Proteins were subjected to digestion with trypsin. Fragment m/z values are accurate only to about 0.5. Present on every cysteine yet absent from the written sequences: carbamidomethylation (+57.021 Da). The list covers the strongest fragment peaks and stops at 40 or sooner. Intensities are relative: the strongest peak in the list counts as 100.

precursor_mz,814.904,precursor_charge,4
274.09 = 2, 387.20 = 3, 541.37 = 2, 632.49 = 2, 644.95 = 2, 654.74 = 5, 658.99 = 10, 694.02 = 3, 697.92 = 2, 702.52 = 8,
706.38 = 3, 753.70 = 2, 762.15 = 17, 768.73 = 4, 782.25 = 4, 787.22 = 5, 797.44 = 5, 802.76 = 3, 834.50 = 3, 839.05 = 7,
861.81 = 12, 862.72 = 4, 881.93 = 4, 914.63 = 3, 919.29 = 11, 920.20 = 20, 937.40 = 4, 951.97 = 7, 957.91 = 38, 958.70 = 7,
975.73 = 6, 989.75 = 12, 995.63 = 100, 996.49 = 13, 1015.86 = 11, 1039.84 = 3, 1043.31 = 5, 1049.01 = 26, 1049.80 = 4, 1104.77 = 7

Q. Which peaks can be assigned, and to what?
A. 834.50 [y7], 697.92 [y12++], 861.81 [y15++ +TPE], 975.73 [y17++ +ID], 1039.84 [y18++ +Q], 881.93 [y23+++], 957.91 [y25+++ +LN], 995.63 [y26+++ +L], 274.09 [b2 +IC], 387.20 [b3 +L], 937.40 [b8], 919.29 [y16++ or b8-H2O], 920.20 [y24+++ or b8-NH3]

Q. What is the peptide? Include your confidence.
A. ICLLNEGHIEQIDTPEGFKNNPQSEFVK (confident)

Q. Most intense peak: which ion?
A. m/z 995.63 is assigned as y26+++, that is, the last 26 residues (LLNEGHIEQIDTPEGFKNNPQSEFVK), charge 3+.

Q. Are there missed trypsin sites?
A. 1: after K19.

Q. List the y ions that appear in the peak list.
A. y7, y12, y15, y17, y18, y23, y25 and y26.